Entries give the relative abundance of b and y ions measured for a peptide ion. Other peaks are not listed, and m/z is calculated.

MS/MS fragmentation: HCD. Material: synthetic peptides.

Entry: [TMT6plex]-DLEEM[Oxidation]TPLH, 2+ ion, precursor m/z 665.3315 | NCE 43
	156.0768 10000 <y1>
	269.1608 800 <y2>
	345.1971 2800 <b1>
	366.2136 1000 <y3>
	458.2812 2300 <b2>
	467.2613 100 <y4>
	587.3238 5498 <b3>
	716.3664 7202 <b4>
	863.4018 900 <b5>
	964.4495 300 <b6>

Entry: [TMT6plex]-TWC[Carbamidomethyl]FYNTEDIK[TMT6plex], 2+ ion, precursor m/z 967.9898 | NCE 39
	331.2179 6899 <b1>
	376.2757 7100 <y1>
	489.3598 10000 <y2>
	517.2972 2900 <b2>
	604.3867 2300 <y3>
	677.3278 4199 <b3>
	733.4293 1300 <y4>
	824.3962 2600 <b4>
	834.4770 1400 <y5>
	948.5200 1400 <y6>
	987.4596 1500 <b5>
	1101.5026 1400 <b6>
	1111.5833 1000 <y7>
	1202.5502 400 <b7>
	1258.6517 600 <y8>
	1331.5928 300 <b8>
	1418.6824 400 <y9>
	1446.6198 1400 <b9>
	1559.7039 300 <b10>
	1604.7616 200 <y10>

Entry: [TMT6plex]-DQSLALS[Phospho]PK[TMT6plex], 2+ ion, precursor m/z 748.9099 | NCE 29
	345.1971 1300 <b1>
	376.2757 1000 <y1>
	473.2557 700 <b2>
	473.3285 10000 <y2>
	560.2878 700 <b3>
	640.3268 200 <y3>
	673.3718 1400 <b4>
	744.4089 1899 <b5>
	824.4481 100 <y5>
	857.4930 700 <b6>

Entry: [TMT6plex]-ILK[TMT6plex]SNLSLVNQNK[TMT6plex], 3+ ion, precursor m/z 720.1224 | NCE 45
	343.2543 5698 <b1>
	376.2757 5298 <y1>
	407.3018 1200 <b3++>
	450.8178 1100 <b4++>
	456.3383 2700 <b2>
	490.3187 4099 <y2>
	507.8392 10000 <b5++>
	564.3813 4099 <b6++>
	607.8973 6802 <b7++>
	618.3773 1899 <y3>
	664.4393 1200 <b8++>
	713.9735 500 <b9++>
	732.4202 3899 <y4>
	770.9950 200 <b10++>
	831.4886 1801 <y5>
	900.6282 400 <b4>
	1014.6712 2000 <b5>
	1031.6046 1000 <y7>
	1127.7552 800 <b6>
	1214.7872 1000 <b7>
	1327.8713 300 <b8>

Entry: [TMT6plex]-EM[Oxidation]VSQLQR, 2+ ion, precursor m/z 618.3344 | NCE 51
	175.1190 10000 <y1>
	303.1775 1400 <y2>
	359.2128 7402 <b1>
	416.2616 1000 <y3>
	506.2482 1899 <b2>
	544.3202 1600 <y4>
	605.3166 600 <b3>
	631.3522 1300 <y5>
	692.3486 400 <b4>
	730.4206 1500 <y6>
	820.4072 200 <b5>

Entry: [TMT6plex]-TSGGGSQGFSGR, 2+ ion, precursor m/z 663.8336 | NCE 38
	175.1190 8501 <y1>
	232.1404 2200 <y2>
	319.1725 2100 <y3>
	331.2179 8301 <b1>
	418.2499 3501 <b2>
	466.2408 900 <y4>
	475.2714 2000 <b3>
	523.2623 3501 <y5>
	532.2928 2400 <b4>
	589.3143 4199 <b5>
	651.3209 800 <y6>
	676.3463 4399 <b6>
	738.3529 1200 <y7>
	795.3744 1700 <y8>
	804.4049 6602 <b7>
	852.3959 1899 <y9>
	861.4264 9199 <b8>
	909.4173 5098 <y10>
	996.4493 10000 <y11>
	1008.4948 2500 <b9>
	1095.5269 1600 <b10>
	1152.5483 4099 <b11>

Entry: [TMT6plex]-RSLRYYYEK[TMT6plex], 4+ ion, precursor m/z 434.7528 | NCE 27
	193.6393 1096 <b1++>
	237.1553 685 <b2++>
	248.1677 1233 <b4+++>
	302.5221 685 <b5+++>
	356.8766 1233 <b6+++>
	371.7479 822 <b4++>
	376.2757 10000 <y1>
	411.2310 1781 <b7+++>
	454.2452 3152 <b8+++>
	505.3183 7808 <y2>
	632.3504 685 <y7++>
	668.3817 1644 <y3>
	675.8664 959 <y8++>
	680.8642 548 <b8++>
	831.4450 685 <y4>

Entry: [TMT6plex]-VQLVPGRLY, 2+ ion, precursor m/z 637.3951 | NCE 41
	182.0812 600 <y1>
	295.1652 1100 <y2>
	303.1739 300 <y5++>
	329.2386 3999 <b1>
	451.2664 400 <y3>
	457.2972 7700 <b2>
	490.3161 2000 <b7++>
	508.2878 300 <y4>
	570.3813 10000 <b3>
	605.3406 4900 <y5>
	669.4497 7402 <b4>
	704.4090 1899 <y6>
	817.4930 1500 <y7>
	823.5239 600 <b6>
	945.5516 3101 <y8>

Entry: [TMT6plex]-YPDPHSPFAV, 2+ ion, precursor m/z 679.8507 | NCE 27
	336.1918 100 <y3>
	393.2336 600 <b1>
	420.2161 300 <b5++>
	433.2445 1899 <y4>
	463.7321 800 <b6++>
	512.2585 200 <b7++>
	520.2766 900 <y5>
	585.7927 900 <b8++>
	605.3132 10000 <b3>
	621.3113 1200 <b9++>
	657.3355 100 <y6>
	702.3660 100 <b4>
	754.3882 4199 <y7>
	839.4249 700 <b5>
	926.4570 1300 <b6>

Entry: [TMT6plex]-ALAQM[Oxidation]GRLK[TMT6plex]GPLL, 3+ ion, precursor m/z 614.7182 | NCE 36
	132.1019 300 <y1>
	245.1860 200 <y2>
	301.2073 2800 <b1>
	342.2387 700 <y3>
	399.2602 700 <y4>
	414.2914 2000 <b2>
	435.3047 100 <y6++>
	485.3285 2800 <b3>
	487.2762 400 <b7++>
	513.3553 300 <y7++>
	541.8660 1700 <y8++>
	613.3871 2200 <b4>
	615.3837 10000 <y9++>
	714.9315 400 <y11++>
	756.5181 900 <y5>
	760.4225 100 <b5>
	771.4736 400 <y12++>
	869.6022 600 <y6>

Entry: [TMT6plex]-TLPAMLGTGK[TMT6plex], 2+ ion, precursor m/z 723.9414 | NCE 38
	331.2179 10000 <b1>
	376.2757 8198 <y1>
	433.2972 2200 <y2>
	444.3019 7998 <b2>
	534.3448 1700 <y3>
	591.3663 4600 <y4>
	612.3918 1500 <b4>
	704.4504 2200 <y5>
	743.4323 2300 <b5>
	835.4909 1500 <y6>
	856.5164 800 <b6>
	906.5280 800 <y7>
	913.5378 500 <b7>
	1003.5807 6099 <y8>
	1116.6648 900 <y9>